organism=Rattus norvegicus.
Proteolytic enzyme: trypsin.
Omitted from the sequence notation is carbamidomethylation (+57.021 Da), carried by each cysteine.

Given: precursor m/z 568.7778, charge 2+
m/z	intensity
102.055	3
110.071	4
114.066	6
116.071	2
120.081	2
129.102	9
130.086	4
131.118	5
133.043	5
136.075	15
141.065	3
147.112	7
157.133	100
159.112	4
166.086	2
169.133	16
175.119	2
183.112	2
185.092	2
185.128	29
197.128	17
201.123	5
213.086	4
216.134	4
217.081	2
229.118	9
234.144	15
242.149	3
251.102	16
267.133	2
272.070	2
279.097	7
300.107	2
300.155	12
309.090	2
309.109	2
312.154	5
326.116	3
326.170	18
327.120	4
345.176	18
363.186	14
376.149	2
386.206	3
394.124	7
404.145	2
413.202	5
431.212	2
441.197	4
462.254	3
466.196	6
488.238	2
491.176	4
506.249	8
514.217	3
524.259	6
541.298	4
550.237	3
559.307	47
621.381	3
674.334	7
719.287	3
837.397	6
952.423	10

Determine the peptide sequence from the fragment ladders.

In neutral form, the 2+ precursor at m/z 568.7778 has a mass of 1135.541 Da.

y series, reading in from the C-terminus, initial value water plus a proton (19.018):
y1 147.112: +128.094 = K
y2 234.144: +87.032 = S
y3 363.186: +129.042 = E
y4 462.254: +99.068 = V
y5 559.307: +97.053 = P
y6 674.334: +115.027 = D
y7 837.397: +163.063 = Y
y8 952.423: +115.026 = D
Subtract the last y ion from the whole peptide (MH+): 184.13 = maybe A + L/I; order not shown

From the N-terminus, the b series, with one proton (1.007) as its origin:
b2 185.128: +184.121 = maybe A + L/I; order not shown
b3 300.155: +115.027 = D

Partial sequence: <184.121>DYDPVESK.

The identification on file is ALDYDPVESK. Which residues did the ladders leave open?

Gap 184.121 -> AL (184.121)
Total: 1135.540 Da calculated, 1135.541 Da from the precursor.

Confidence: 99%
Fragment matches: 147.11 -> y1+ | 234.14 -> y2+ | 363.19 -> y3+ | 462.25 -> y4+ | 559.31 -> y5+ | 674.33 -> y6+ | 837.40 -> y7+ | 952.42 -> y8+ | 185.13 -> b2+ | 300.16 -> b3+ | 129.10 -> y1-H2O+ | 130.09 -> y1-NH3+ | 216.13 -> y2-H2O+ | 345.18 -> y3-H2O+ | 541.30 -> y5-H2O+ | 157.13 -> a2+ | 169.13 -> int(PV-CO) | 185.09 -> int(DP-CO) | 197.13 -> int(PV) | 201.12 -> int(LD-CO) | 213.09 -> int(DP) | 217.08 -> int(ES) | 229.12 -> int(LD) | 251.10 -> int(DY-CO) | 279.10 -> int(DY) | 312.15 -> int(DPV) | 326.17 -> int(PVE) | 376.15 -> int(YDP) | 394.12 -> int(DYD) | 413.20 -> int(PVES) | 441.20 -> int(DPVE) | 491.18 -> int(DYDP) | 102.06 -> imm E | 136.08 -> imm Y